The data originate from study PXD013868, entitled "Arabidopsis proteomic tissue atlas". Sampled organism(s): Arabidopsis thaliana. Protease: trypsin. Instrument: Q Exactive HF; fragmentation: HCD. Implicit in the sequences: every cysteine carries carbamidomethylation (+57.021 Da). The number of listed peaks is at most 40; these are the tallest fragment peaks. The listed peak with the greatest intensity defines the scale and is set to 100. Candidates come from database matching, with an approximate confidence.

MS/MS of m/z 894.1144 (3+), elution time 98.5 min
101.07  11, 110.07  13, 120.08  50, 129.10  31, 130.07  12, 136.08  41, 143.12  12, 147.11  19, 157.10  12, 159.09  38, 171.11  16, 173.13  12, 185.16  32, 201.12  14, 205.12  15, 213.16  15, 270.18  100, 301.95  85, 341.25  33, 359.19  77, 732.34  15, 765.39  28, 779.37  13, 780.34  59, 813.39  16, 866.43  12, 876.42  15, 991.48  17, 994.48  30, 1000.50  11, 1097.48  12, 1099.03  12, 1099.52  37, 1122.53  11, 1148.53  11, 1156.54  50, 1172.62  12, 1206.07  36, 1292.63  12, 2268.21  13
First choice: VGIVDSEYIFHQGIQTLGGSGYPDK
Match confidence: 90%
Not ruled out: -
Modified residues: none
Formula: C121H182N30O39
Matched intensity: 63%
Bond coverage: 11 of 24
Neutral mass: 2679.321 Da
Peaks accounted for: 101.07 is imm. Q, 110.07 is imm. H, 120.08 is imm. F, 129.10 is a2, 136.08 is imm. Y, 143.12 is int GI-CO, 147.11 is y1, 157.10 is b2, 171.11 is int GI, 185.16 is int IV-CO, 213.16 is int IV, 270.18 is b3, 359.19 is y3, 779.37 is y15^2, 780.34 is y8, 876.42 is y9-NH3, 994.48 is y10, 1099.03 is y20^2, 1122.53 is y11, 1156.54 is y21^2, 1206.07 is y22^2, 1292.63 is y13